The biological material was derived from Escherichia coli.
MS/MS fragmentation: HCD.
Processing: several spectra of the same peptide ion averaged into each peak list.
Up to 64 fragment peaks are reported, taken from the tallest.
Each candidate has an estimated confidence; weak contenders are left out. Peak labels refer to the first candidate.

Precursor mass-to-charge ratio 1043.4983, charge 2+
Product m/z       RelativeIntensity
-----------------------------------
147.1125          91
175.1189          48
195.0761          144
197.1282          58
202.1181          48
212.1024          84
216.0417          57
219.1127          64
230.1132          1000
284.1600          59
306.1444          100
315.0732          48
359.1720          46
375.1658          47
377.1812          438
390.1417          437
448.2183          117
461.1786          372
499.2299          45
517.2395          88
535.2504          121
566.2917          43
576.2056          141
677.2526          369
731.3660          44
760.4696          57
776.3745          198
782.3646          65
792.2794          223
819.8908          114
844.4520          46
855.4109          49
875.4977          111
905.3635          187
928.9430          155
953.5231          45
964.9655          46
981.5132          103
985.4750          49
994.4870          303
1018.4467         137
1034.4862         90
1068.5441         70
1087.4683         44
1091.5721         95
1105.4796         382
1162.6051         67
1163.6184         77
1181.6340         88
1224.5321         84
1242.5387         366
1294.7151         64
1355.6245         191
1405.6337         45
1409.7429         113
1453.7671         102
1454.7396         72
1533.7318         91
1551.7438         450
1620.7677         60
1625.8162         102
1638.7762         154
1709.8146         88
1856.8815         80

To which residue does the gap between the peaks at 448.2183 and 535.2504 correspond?
The step is 87.0321; serine (S) has residue mass 87.0320 and matches it.

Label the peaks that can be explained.
y1	147.11
int. PV	197.13
a2	202.12
b2-H2O	212.10
imm Y(ph)	216.04
int. FA	219.11
b2	230.11
int. SPV	284.16
int. FAS	306.14
int. AY(ph)	315.07
b3-H2O	359.17
b3	377.18
y2	390.14
b4	448.22
y3	461.18
b5-H2O	517.24
b5	535.25
y4	576.21
y5	677.25
b7	731.37
y13^2	776.37
y6	792.28
y14^2	819.89
b8	844.45
y15^2	855.41
y7	905.36
y16^2	928.94
a9	953.52
b9	981.51
y8	1018.45
precursor-H2O^2	1034.49
b10	1068.54
y9-H2O	1087.47
y9	1105.48
b11-H2O	1163.62
b11	1181.63
y10-H2O	1224.53
y10	1242.54
b12	1294.72
y11	1355.62
b13	1409.74
y13-H2O	1533.73
y13	1551.74
y14-H2O	1620.77
b15	1625.82
y14	1638.78
y15	1709.81
y16	1856.88

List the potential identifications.
TQFASPVLHSLLDTDAY(ph)K
Probability: 99%
Could also be: none found

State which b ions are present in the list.
b2, b3, b4, b5, b7, b8, b9, b10, b11, b12, b13 and b15.

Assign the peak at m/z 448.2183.
mz=448.2183; ion=b4; description=the first 4 residues (TQFA), charge 1+

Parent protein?
Nicotinate phosphoribosyltransferase (pncB, P18133), residues 2 to 19.

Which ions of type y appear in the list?
y1, y2, y3, y4, y5, y6, y7, y8, y9, y10, y11, y13, y14, y15 and y16.